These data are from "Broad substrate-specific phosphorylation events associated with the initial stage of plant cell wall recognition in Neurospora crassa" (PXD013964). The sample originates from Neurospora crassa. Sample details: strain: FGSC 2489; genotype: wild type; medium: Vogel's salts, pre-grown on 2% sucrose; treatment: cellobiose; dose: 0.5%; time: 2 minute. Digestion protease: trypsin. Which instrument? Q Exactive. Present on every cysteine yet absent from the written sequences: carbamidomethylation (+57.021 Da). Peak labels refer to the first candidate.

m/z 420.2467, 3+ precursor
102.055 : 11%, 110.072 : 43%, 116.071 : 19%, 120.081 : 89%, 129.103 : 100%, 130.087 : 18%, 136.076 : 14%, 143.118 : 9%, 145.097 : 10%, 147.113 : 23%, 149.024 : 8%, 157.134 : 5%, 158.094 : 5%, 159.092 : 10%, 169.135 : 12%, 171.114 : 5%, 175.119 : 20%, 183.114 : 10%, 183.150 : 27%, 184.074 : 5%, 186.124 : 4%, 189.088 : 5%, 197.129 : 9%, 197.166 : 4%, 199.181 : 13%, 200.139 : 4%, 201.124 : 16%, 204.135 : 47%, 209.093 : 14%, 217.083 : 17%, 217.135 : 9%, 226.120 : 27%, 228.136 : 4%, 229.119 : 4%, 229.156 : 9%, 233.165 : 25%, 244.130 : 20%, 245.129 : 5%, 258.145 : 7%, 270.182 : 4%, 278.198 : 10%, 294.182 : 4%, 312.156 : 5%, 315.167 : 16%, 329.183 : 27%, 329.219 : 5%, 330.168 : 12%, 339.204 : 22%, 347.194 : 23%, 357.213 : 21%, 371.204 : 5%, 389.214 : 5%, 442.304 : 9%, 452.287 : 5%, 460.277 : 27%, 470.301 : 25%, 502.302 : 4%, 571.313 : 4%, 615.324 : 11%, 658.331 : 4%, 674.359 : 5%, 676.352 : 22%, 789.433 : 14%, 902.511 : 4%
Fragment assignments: y1 +K 147.113, y2 +G 204.135, y3 +E[Methyl] 347.194, y4 +L 460.277, y6 +SE 676.352, y7 +I 789.433, y8 +L 902.511, b2 +LD 229.119, b3 +K 357.213, b4 +L 470.301, y1-18 129.103, y1-17 130.087, y2-18 186.124, y3-18 329.183, y3-17 330.168, y5-18 571.313, b3-18 339.204, b4-18 452.287, a2 201.124, a3 329.219, a4 442.304, Imm-E 102.055
Interpretation: LDKLISELE[Methyl]GK
ID confidence: good
Alternatives: -
Formula: C56H99N13O19; Theoretical neutral mass: 1257.7180 Da; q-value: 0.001; Organism: Neurospora crassa; Neutral mass: 1257.718 Da